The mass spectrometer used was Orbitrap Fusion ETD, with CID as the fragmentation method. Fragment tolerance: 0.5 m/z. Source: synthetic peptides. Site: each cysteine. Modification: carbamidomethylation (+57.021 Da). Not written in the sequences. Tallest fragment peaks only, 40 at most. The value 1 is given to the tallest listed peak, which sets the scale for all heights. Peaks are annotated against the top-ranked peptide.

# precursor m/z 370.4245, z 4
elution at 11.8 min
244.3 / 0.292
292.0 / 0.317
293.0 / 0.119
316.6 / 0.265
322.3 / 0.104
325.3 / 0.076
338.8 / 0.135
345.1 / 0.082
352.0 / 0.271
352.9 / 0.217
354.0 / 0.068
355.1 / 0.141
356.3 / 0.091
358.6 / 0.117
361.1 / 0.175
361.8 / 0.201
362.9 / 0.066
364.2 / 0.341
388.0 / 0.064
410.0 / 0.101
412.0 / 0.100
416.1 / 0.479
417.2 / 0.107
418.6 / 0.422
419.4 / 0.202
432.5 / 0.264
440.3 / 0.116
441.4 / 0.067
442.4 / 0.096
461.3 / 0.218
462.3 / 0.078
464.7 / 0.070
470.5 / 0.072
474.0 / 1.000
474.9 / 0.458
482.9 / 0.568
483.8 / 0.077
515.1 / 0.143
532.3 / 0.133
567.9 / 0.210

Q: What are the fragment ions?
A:
- b6++ or y8+++, 322.3
- y6++, 338.8
- b3, 345.1
- b4, 416.1
- b4 M+1, 417.2
- y7++, 418.6
- y4, 440.3
- y8++, 482.9
- b5, 515.1
- y9++, 532.3
- y10++, 567.9

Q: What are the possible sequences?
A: PSCAVQCHVGHAR (0.99)

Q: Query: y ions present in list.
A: y4, y6, y7, y8, y9 and y10.

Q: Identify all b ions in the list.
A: b3, b4 and b5.

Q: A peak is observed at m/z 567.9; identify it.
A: m/z 567.9 is due to y10++, that is, the last 10 residues (AVQCHVGHAR), charge 2+.